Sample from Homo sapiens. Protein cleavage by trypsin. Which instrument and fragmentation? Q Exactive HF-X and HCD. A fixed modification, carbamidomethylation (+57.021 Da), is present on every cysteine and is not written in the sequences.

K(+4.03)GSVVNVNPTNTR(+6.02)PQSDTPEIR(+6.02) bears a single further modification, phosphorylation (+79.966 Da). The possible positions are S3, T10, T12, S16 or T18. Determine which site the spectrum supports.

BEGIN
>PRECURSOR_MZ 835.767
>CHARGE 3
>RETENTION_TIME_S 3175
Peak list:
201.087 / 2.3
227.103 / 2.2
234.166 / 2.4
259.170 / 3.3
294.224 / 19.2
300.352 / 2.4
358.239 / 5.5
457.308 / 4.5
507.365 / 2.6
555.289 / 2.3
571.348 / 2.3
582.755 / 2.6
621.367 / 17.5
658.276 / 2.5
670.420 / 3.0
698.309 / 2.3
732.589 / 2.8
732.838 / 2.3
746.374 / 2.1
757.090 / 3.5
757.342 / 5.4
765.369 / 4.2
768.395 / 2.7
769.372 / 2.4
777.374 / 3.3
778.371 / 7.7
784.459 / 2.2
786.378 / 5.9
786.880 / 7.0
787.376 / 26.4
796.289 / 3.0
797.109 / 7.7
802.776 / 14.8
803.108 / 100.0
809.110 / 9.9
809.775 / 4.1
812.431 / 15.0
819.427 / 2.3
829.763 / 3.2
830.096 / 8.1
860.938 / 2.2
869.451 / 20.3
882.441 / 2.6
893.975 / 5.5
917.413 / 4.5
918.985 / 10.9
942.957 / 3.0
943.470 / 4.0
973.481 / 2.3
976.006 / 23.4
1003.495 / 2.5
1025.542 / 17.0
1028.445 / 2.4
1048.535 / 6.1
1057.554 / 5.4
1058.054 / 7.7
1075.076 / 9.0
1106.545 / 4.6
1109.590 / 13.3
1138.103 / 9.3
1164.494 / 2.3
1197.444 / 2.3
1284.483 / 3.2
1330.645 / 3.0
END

Agreement with y15++ at 869.451, y17++ at 976.006 and y18++ at 1025.542 is found for S3 but not for T10. What is seen for y15++ at 869.451, y17++ at 976.006 and y18++ at 1025.542 fits S3 and does not fit T12. Looking at y15++ at 869.451, y17++ at 976.006 and y18++ at 1025.542, the match is with S3, not with S16. The modified residue is S3: K(+4.03)GS(+79.97)VVNVNPTNTR(+6.02)PQSDTPEIR(+6.02).

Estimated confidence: 0.99
Labelled peaks: parent-H3PO4+++ at 803.108, y17++ at 976.006, y15++ at 869.451, y2 at 294.224, y5 at 621.367, y18++ at 1025.542, y14++ at 812.431, y20-H3PO4++ at 1109.590, y16++ at 918.985, y21-H3PO4++ at 1138.103, y19++ at 1075.076, parent-NH3+++ at 830.096, b20-H3PO4++ isotope at 1058.054, y9 at 1048.535, b4-H3PO4 at 358.239, b17-H3PO4++ at 893.975, b20-H3PO4++ at 1057.554, b20++ at 1106.545, b5-H3PO4 at 457.308, b3-H3PO4 at 259.170, parent-H2O+++ at 829.763, b7-H3PO4 at 670.420, b17++ at 942.957, b7 at 768.395, b8 at 882.441, b6-H3PO4 at 571.348, b5 at 555.289, int(PE) at 227.103, y15-NH3++ at 860.938, b8-H3PO4 at 784.459